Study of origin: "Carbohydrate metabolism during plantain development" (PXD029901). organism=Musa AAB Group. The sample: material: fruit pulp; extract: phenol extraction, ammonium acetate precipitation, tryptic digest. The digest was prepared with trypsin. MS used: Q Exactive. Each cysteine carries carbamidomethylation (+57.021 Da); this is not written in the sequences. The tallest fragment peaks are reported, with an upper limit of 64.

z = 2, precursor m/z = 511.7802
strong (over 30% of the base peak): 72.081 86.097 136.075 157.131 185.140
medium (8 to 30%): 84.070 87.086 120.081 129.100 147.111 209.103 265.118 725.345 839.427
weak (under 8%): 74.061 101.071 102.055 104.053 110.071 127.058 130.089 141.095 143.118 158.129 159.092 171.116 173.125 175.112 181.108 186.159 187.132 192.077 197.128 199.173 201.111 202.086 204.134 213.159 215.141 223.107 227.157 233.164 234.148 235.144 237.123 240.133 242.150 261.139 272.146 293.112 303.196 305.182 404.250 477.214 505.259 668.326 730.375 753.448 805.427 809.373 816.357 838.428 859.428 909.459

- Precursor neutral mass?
  The value is 1021.546 Da, the product of (m/z − 1.00728) and 2.

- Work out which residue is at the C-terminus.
  Lysine (K).

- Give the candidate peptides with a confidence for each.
  LAIGYAEASK
P(correct): 0.99

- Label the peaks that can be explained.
  86.10 [immonium L/I], 102.06 [immonium E], 136.08 [immonium Y], 147.11 [y1], 157.13 [a2], 234.15 [y2], 242.15 [AIG internal], 305.18 [y3], 505.26 [y5], 668.33 [y6], 725.35 [y7], 838.43 [y8], 909.46 [y9]

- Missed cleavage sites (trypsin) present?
  The peptide contains none.

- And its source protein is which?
  Alpha-mannosidase (GSMUA_334390.1, A0A804K1D4, Musa acuminata), residues 436 to 445.